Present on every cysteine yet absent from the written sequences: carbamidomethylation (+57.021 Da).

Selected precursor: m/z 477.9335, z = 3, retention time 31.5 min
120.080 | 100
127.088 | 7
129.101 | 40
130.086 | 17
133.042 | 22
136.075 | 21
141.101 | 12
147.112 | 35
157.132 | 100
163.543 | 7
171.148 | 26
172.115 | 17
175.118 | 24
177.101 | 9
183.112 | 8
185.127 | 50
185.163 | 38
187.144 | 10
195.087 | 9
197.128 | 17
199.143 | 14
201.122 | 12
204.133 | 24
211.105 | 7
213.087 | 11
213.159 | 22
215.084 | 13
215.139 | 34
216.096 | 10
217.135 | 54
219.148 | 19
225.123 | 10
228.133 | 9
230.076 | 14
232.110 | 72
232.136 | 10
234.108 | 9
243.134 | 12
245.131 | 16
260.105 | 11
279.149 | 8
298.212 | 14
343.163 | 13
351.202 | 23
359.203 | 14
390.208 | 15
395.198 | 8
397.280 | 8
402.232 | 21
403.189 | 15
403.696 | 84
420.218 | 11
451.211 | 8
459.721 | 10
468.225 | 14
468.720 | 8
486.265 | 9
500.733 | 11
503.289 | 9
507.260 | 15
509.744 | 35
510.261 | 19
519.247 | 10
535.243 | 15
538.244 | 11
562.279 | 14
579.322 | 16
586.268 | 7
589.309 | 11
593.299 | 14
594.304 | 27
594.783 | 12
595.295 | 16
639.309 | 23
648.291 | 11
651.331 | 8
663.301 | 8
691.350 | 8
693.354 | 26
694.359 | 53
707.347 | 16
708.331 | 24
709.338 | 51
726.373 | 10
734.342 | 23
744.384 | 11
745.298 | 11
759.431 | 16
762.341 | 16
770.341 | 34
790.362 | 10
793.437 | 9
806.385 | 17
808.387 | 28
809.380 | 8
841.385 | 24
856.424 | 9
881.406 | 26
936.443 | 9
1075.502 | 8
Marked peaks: 147.112: y1; 402.232: y4; 503.289: y5; 707.347: y7; 808.387: y8; 936.443: y9; 468.720: y9^2; 185.127: b2; 298.212: b3; 397.280: b4; 129.101: y1-H2O; 130.086: y1-NH3; 201.122: y2-NH3; 486.265: y5-NH3; 744.384: y8-CH4SO; 790.362: y8-H2O; 459.721: y9-H2O^2; 509.744: y10-NH3^2; 157.132: a2
Sequence: AIIVVQTGM(+15.99)TPSAK (very high)
Modified residues: oxidation on M9
Chemical formula: C62H110N16O20S
Theoretical neutral mass: 1430.7803 Da
Error: -1.1 ppm
Bonds covered: 9 of 13
Source protein: DNA-directed RNA polymerases I, II, and III subunit RPABC1 (rpb-5, Q9N5K2)
Position in protein: 103-116
Measured neutral mass: 1430.779 Da
Residues the ladder does not order: A1-I2, G8-M9, P11-A13

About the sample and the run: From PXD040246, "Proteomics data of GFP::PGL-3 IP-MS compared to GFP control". Source organism: Caenorhabditis elegans. Recorded for this sample: material: embryos; treatment: heat stress (26 °C); extract: GFP-Trap immunoprecipitation. Proteins were proteolysed with trypsin. Spectra from Orbitrap Exploris 480, fragmentation method HCD.